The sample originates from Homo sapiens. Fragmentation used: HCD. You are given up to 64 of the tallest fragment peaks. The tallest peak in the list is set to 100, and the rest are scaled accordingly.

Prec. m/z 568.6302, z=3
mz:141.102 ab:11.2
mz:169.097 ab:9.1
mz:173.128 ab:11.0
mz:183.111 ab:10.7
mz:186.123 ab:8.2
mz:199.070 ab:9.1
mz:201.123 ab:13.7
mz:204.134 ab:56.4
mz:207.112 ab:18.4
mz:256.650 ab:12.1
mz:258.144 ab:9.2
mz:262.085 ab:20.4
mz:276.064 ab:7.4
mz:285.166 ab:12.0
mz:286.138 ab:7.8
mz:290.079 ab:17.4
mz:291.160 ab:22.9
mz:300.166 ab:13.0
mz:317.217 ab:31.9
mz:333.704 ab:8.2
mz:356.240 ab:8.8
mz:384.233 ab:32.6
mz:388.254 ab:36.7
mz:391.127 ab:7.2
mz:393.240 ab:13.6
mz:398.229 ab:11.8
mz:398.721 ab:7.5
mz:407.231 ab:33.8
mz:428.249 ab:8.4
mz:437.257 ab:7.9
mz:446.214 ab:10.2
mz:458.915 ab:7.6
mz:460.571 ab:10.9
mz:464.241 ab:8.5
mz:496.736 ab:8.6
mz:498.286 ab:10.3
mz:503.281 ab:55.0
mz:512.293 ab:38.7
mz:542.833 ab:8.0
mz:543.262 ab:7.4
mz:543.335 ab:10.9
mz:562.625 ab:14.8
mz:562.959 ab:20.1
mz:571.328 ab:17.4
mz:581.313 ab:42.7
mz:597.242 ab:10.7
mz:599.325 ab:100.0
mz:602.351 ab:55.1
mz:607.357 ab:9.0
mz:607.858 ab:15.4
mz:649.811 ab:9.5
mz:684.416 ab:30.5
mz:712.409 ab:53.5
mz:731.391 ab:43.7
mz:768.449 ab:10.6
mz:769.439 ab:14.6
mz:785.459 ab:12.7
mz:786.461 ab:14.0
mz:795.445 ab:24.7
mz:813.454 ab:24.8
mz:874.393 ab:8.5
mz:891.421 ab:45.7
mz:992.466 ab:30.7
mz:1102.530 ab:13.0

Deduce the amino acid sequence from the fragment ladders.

Precursor at m/z 568.6302 and 3+, hence neutral mass 1702.869 Da.

y series read C-terminus first; origin at water plus a proton (19.018):
y2 204.134: +185.116 = a gap, perhaps G + K
y3 317.217: +113.083 = L/I
y4 388.254: +71.037 = A
y5 503.281: +115.027 = D
y6 602.351: +99.070 = V
y7 731.391: +129.040 = E
y8 891.421: +160.030 = C(+57.02)
y9 992.466: +101.045 = T
Step from the last y ion to MH+: 711.41 = a gap (residues unknown)

For the b series, read from the N-terminus and start from a proton (1.007):
b2 285.166: +284.159 = a gap, perhaps Q + R
b3 384.233: +99.067 = V
b4 512.293: +128.060 = Q
b5 599.325: +87.032 = S
b6 712.409: +113.084 = L/I
b7 813.454: +101.045 = T
b9 1102.530: +289.076 = a gap, perhaps C(+57.02) + E

Putting the steps together: [284.159]VQSLTC(+57.02)EVDAL[185.116]. This is not a full sequence. Mass does not tell L from I, so L stands for either.

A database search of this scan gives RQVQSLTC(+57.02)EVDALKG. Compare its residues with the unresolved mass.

RQ weighs 284.160, for the gap of 284.159.
KG weighs 185.116, for the gap of 185.116.
Calculated mass 1702.867 Da; observed 1702.869 Da.

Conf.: 99%
Fragment matches: 173.128 (SL-CO internal); 183.111 (SL-H2O internal); 186.123 (y2-H2O); 201.123 (SL internal); 204.134 (y2); 256.650 (b4++); 262.085 (TC(+57.02) internal); 285.166 (b2); 286.138 (VDA internal); 290.079 (C(+57.02)E internal); 291.160 (b5-H2O++); 300.166 (b5++); 317.217 (y3); 356.240 (a3); 384.233 (b3); 388.254 (y4); 391.127 (TC(+57.02)E internal); 398.229 (b7-H2O++); 398.721 (b7-NH3++); 407.231 (b7++); 428.249 (VQSL internal); 446.214 (y8++); 496.736 (y9++); 503.281 (y5); 512.293 (b4); 562.625 (p-H2O+++); 562.959 (p-H2O+++ 13C); 571.328 (a5); 581.313 (b5-H2O); 599.325 (b5); 602.351 (y6); 649.811 (b11-H2O++); 684.416 (a6); 712.409 (b6); 731.391 (y7); 785.459 (a7); 795.445 (b7-H2O); 813.454 (b7); 874.393 (y8-NH3); 891.421 (y8); 992.466 (y9); 1102.530 (b9)